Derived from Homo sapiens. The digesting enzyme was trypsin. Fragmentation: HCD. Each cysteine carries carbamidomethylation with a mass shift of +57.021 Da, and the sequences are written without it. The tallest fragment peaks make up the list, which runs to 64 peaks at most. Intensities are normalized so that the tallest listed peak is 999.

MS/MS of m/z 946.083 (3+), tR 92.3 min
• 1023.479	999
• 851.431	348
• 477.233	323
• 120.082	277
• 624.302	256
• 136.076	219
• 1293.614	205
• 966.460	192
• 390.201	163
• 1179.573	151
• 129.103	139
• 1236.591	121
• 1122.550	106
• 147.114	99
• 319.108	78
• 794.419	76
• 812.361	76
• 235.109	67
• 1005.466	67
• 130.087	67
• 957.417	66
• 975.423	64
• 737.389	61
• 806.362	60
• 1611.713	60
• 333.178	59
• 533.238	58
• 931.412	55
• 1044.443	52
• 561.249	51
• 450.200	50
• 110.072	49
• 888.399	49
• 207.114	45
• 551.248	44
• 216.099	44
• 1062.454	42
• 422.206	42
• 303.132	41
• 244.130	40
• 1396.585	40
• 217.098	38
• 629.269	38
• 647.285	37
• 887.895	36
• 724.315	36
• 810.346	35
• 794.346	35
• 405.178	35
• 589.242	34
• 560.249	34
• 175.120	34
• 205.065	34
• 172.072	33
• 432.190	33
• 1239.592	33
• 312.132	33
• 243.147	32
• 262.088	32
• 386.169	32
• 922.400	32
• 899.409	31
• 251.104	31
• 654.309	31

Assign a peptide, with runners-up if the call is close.
- FSSGATGGFYSYGGGM[+15.9949]GGGVGDGGLFSGGEK [99%]

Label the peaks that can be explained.
1023.479 y11; 851.431 y9; 477.233 y5; 120.082 imm F; 624.302 y6; 136.076 imm Y; 1293.614 y15; 966.460 y10; 390.201 y4; 1179.573 y13; 129.103 y1-H2O; 1236.591 y14; 1122.550 y12; 147.114 y1; 319.108 internal GGGM[+15.9949]; 812.361 b9; 235.109 b2; 1005.466 y11-H2O; 130.087 y1-NH3; 957.417 b10-H2O; 975.423 b10; 737.389 y7; 806.362 y19^2; 1611.713 y19; 333.178 y3; 533.238 b6-H2O; 931.412 y21^2; 1044.443 b11-H2O; 450.200 b5; 888.399 y20^2 isotope; 207.114 a2; 551.248 b6; 216.099 internal SGA; 1062.454 b11; 422.206 a5; 303.132 internal SSGA; 1396.585 b15; 217.098 b2-H2O; 647.285 b8-H2O; 887.895 y20^2; 794.346 b9-H2O; 205.065 internal GM[+15.9949]; 172.072 internal GGG; 432.190 b5-H2O; 262.088 internal GGM[+15.9949]; 922.400 y21-H2O^2; 899.409 y21-CH4SO^2; 251.104 internal YS

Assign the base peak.
The signal at m/z 1023.479 corresponds to y11, namely the last 11 residues (GDGGLFSGGEK), charge 1+.

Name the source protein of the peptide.
Keratin, type I cytoskeletal 24 (KRT24, Q2M2I5), residues 111 to 141.

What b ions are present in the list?
b2, b5, b6, b9, b10, b11 and b15.

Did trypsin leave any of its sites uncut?
The peptide contains none.